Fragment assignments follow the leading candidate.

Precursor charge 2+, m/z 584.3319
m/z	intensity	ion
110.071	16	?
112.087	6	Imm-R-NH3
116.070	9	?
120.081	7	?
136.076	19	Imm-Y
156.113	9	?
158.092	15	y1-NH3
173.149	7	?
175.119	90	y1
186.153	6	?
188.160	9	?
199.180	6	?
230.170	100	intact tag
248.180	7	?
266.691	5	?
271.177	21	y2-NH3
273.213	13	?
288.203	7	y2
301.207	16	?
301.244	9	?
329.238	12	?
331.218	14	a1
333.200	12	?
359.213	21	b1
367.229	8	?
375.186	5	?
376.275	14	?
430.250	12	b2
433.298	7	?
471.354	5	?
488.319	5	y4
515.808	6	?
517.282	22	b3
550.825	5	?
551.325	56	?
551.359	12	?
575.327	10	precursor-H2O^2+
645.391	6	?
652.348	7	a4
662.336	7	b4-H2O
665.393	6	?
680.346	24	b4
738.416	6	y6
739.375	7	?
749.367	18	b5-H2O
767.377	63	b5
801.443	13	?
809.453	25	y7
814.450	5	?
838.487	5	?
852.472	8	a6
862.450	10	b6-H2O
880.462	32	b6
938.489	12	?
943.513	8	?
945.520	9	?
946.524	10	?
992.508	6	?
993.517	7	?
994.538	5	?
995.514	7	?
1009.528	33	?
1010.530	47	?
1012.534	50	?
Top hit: [+229.1629]-EASYSLIR, secure
PTMs: a TMT 6/10/11-plex tag on the N-terminus
Precursor mass error: -0.5 ppm
Cleavages seen: 7 of 7
Species: Rattus norvegicus
Precursor neutral mass: 1166.649 Da

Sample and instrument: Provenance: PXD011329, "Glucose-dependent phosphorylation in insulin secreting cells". Organism: Rattus norvegicus. Conditions of this sample: strain: INS-1E; material: cell lysate; medium: Krebs-Ringer bicarbonate HEPES buffer; multiplexed conditions: high glucose 16.7 mM and low glucose 2.5 mM at 5, 30 and 60 min. Proteolysis: trypsin. What were the spectra measured on? LTQ Orbitrap Elite.